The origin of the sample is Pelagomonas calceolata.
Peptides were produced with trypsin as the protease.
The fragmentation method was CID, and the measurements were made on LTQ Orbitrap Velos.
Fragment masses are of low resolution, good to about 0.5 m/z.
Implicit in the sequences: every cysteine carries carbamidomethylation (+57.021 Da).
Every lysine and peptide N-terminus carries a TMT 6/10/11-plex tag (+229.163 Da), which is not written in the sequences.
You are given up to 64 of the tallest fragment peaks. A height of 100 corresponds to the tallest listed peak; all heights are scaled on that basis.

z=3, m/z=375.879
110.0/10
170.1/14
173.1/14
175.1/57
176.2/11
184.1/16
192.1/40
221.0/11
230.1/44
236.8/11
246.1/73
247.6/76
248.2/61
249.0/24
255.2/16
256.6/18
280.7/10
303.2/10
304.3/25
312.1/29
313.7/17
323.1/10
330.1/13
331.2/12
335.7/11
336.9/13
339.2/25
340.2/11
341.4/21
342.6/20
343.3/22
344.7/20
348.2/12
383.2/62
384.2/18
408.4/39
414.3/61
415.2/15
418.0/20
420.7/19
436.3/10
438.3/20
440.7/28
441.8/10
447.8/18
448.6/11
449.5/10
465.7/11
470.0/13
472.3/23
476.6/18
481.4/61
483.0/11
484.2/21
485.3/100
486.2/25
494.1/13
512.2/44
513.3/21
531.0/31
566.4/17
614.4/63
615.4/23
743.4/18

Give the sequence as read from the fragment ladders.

Precursor m/z = 375.879, charge = 3+, neutral mass = 1124.615 Da.

y series from the C-terminal end, starting value H2O + H+ (19.018):
y1 175.1: +156.1 = R
y2 246.1: +71.0 = A
y3 383.2: +137.1 = H
y4 512.2: +129.0 = E
From the final y ion to the full peptide (MH+): 613.4 = a gap, left open

b series, reading in from the N-terminus, initial value a proton (1.007):
b1 343.3: +342.3 = L/I with the terminal +229.16
b2 414.3: +71.0 = A
b3 485.3: +71.0 = A
b4 614.4: +129.1 = E
b5 743.4: +129.0 = E
Difference between MH+ less water and the last b ion: 364.2 = a gap, left open

The match is the peptide LAAEEHAR. Its calculated mass is 1124.614 Da. Caveat: nothing in these steps tells L from I.

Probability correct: 99%
Fragment ions: y1 at 175.1, y2 at 246.1, y3 at 383.2, y3 2+ at 192.1, y4 at 512.2, y4 2+ at 256.6, b1 at 343.3, b2 at 414.3, b3 at 485.3, b4 at 614.4, b5 at 743.4, b6 2+ at 440.7, Imm-H at 110.0, y3 13C at 384.2, b2 13C at 415.2, b3 13C at 486.2, b4 13C at 615.4